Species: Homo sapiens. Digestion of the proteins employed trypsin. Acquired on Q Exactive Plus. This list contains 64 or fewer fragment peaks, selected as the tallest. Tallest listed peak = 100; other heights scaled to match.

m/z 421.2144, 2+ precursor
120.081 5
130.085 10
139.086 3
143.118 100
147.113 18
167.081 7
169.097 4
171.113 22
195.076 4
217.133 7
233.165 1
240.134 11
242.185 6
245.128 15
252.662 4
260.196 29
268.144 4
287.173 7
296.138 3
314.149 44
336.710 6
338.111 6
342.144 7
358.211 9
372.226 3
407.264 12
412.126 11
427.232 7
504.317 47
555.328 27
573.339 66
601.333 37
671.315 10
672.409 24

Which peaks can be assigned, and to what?
- 147.11: y1 +K
- 260.20: y2 +L
- 407.26: y3 +F
- 504.32: y4 +P
- 252.66: y4 2+
- 671.32: y5 +S[Phospho]
- 171.11: b2 +AV
- 338.11: b3 +S[Phospho]
- 130.09: y1-NH3
- 242.19: y2-H2O
- 573.34: y5-H3PO4
- 287.17: y5-H3PO4 2+
- 672.41: y6-H3PO4
- 336.71: y6-H3PO4 2+
- 240.13: b3-H3PO4
- 143.12: a2
- 372.23: prec-H3PO4 2+
- 217.13: int PF-CO
- 245.13: int PF
- 358.21: int PFL
- 412.13: int S[Phospho]PF
- 120.08: imm(F)

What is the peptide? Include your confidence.
AVS[Phospho]PFLK, probability 0.99

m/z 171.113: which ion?
mz=171.113; ion=b2; description=the first 2 residues (AV), charge 1+

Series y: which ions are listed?
y1, y2, y3, y4 and y5.

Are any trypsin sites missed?
Zero missed sites.